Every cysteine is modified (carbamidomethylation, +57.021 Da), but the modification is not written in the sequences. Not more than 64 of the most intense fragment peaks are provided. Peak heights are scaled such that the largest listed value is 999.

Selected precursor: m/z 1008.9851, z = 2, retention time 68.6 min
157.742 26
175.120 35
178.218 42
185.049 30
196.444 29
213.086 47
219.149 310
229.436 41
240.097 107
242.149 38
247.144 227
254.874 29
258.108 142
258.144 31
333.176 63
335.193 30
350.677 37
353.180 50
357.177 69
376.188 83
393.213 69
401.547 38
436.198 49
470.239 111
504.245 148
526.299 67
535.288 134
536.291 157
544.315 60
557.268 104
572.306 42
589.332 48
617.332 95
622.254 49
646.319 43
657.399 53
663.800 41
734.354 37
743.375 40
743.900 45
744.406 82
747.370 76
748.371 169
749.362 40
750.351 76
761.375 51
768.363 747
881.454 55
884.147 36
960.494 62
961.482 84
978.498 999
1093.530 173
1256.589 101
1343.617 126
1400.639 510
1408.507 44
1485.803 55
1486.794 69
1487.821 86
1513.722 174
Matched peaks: y3 (333.176) | y4 (470.239) | y5 (557.268) | y7 (768.363) | y8 (881.454) | y9 (978.498) | y10 (1093.530) | y11 (1256.589) | y12 (1343.617) | y13 (1400.639) | y14 (1513.722) | b2 (247.144) | b3 (376.188) | b4 (504.245) | b5 (617.332) | b7 (761.375) | y2-H2O (258.144) | y7-H2O (750.351) | y9-H2O (960.494) | y9-NH3 (961.482) | y12-NH3^2 (663.800) | y14-H2O^2 (748.371) | b7-H2O (743.375) | a2 (219.149) | a5 (589.332) | internal DP (213.086) | internal EQ-H2O (240.097) | internal QL (242.149) | internal EQ (258.108) | internal VEQ (357.177) | internal PNSHGE (622.254)
Candidates:
1) FVEQLGSYDPLPNSHGEK 0.99
Modifications: none | Formula: C90H133N23O30 | Intensity explained: 76% | Bonds covered: 13 of 17 | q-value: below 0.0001 | Protein: Small ribosomal subunit protein bS16m (MRPS16, Q9Y3D3) | Position in protein: 47-64 | Protein's organism: Homo sapiens | Observed mass: 2015.956 Da

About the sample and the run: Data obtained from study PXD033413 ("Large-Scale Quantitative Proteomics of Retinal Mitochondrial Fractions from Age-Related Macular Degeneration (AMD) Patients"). The sample under study is from Homo sapiens. Conditions of this sample: material: retinal pigment epithelium, organelle-enriched fraction; clinical group: early AMD (Minnesota Grading System stage 2). Proteins were subjected to digestion with trypsin. Data acquired on Orbitrap Fusion Lumos.